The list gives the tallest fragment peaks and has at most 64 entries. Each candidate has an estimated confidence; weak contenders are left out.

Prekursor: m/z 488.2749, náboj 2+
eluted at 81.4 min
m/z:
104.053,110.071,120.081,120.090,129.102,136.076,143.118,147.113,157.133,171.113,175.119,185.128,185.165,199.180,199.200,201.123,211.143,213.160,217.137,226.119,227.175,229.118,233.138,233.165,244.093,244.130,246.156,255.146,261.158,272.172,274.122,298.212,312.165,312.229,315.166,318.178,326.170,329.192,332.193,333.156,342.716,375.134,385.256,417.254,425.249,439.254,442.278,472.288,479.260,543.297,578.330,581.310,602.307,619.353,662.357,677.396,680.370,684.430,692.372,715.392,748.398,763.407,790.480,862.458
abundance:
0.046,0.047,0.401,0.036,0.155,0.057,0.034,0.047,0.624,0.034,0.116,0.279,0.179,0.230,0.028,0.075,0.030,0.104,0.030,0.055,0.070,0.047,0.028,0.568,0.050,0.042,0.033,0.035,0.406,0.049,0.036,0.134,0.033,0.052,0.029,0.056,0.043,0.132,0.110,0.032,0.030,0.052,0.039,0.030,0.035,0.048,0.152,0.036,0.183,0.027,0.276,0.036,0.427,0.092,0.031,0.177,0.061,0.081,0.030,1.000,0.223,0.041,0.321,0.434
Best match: IFLC[Carbamidomethyl]LGPR (0.99)
PTMs: carbamidomethylation on C4
Molecular formula: C45H74N12O10S
Calculated monoisotopic mass: 974.5372 Da
Precursor error: -2.0 ppm
Backbone bonds with an ion: 7 of 7
Protein: Solute carrier family 12 member 9 (SLC12A9, Q9BXP2)
Residues: 768-775
Protein's organism: Homo sapiens
Measured neutral mass: 974.535 Da
Residues whose order the peaks leave open: none
Peak annotations: [(715.39, "y6"), (233.17, "a2"), (862.46, "y7"), (602.31, "y5"), (261.16, "b2"), (120.08, "imm(F)"), (442.28, "y4"), (329.19, "y3"), (175.12, "y1"), (272.17, "y2"), (274.12, "int. LC[Carbamidomethyl]"), (425.25, "y4-NH3"), (255.15, "y2-NH3"), (143.12, "int. LG-CO"), (171.11, "int. LG"), (312.17, "y3-NH3")]
Another precursor seems to contribute: AILVVFANK, 2+, precursor 487.80. Ions: y1 147.11, b2 185.13, b3 298.21, y3 332.19, y4 479.26, y5 578.33, y6 677.40, y7 790.48

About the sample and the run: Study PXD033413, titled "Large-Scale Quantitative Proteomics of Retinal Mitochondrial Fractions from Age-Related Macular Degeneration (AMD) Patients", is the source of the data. The specimen is from Homo sapiens. Sample details: material: retinal pigment epithelium, organelle-enriched fraction; clinical group: early AMD (Minnesota Grading System stage 2). Digested with trypsin. Note that the instrument was Orbitrap Fusion Lumos.